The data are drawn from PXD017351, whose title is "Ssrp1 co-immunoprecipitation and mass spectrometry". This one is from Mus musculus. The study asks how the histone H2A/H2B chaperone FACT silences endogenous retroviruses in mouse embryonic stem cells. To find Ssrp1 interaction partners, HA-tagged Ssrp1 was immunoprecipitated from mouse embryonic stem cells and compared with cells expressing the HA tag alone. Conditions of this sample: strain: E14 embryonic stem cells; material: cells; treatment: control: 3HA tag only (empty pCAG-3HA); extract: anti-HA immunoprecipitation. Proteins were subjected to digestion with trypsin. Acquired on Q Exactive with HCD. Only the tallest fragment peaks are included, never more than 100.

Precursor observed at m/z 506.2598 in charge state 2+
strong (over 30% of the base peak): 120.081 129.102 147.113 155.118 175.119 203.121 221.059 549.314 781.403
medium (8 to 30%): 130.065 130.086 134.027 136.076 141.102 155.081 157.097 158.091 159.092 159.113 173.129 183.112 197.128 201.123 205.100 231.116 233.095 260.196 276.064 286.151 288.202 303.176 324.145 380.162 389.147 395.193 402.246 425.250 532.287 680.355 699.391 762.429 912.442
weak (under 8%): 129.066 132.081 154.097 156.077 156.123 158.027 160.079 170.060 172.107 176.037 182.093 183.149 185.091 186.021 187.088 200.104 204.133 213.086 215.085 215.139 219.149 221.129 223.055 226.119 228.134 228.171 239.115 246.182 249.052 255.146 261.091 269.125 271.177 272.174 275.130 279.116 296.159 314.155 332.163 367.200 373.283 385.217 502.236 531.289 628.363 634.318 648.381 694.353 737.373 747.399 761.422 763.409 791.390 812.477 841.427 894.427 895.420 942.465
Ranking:
1. VMTMFVQR (confidence 99%)
PTMs: none
Error: +0.9 ppm
Matched intensity: 34%
Cleavages seen: 7 of 7
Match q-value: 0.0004
Assigned peaks:
y1 175.119
y2 303.176
y3 402.246
y4 549.314
y5 680.355
y6 781.403
y7 912.442
b2 231.116
b3 332.163
y1-NH3 158.091
y2-NH3 286.151
y3-NH3 385.217
y4-NH3 532.287
y7-H2O 894.427
y7-NH3 895.420
b3-H2O 314.155
a2 203.121
internal-TMF 380.162
imm. F 120.081